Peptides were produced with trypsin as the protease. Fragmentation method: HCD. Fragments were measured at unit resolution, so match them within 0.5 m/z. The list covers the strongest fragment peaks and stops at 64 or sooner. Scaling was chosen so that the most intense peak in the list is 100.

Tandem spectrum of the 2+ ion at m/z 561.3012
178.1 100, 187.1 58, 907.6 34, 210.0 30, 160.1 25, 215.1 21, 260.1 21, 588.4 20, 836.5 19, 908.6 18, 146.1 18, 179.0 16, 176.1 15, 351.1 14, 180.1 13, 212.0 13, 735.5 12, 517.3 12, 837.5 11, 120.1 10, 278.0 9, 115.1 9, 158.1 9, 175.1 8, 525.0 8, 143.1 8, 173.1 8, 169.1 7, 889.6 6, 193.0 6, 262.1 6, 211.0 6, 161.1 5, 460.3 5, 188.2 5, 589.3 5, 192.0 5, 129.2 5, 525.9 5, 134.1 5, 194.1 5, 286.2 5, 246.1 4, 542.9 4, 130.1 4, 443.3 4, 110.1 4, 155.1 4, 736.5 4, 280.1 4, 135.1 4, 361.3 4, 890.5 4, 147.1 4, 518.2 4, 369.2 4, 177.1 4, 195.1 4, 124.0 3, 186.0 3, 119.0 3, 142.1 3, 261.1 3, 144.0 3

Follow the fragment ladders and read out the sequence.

The precursor, m/z 561.3012 with charge state 2+, has neutral mass 1120.588 Da.

y series (read from the C-terminus; start 19.018, water plus a proton):
y1 175.1: +156.1 = R
y ion 361.3: +186.2 = a gap (could be W, or A + D, or E + G, or S + V, in either order)
y ion 460.3: +99.0 = V
y ion 517.3: +57.0 = G
y ion 588.4: +71.1 = A
y ion 735.5: +147.1 = F
y ion 836.5: +101.0 = T
y ion 907.6: +71.1 = A
Gap between the last y ion and the whole peptide (MH+): 214.0 = a gap (could be D + V, or L/I + T, in either order)

So far the sequence reads [214.0 Da]ATFAGV[186.2 Da]R, with masses in place of the unread parts.

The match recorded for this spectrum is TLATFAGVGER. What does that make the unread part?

TL weighs 214.132, for the gap of 214.0.
GE weighs 186.064, for the gap of 186.2.
Total: 1120.588 Da calculated, 1120.588 Da from the precursor.

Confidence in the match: confident, 99%
Labelled peaks: 187.1 a2 | 907.6 y9 | 215.1 b2 | 588.4 y6 | 836.5 y8 | 908.6 y9 M+1 | 735.5 y7 | 517.3 y5 | 837.5 y8 M+1 | 120.1 immonium F | 158.1 y1-17 | 175.1 y1 | 889.6 y9-18 | 460.3 y4 | 589.3 y6 M+1 | 443.3 y4-17 | 736.5 y7 M+1 | 361.3 y3 | 518.2 y5 M+1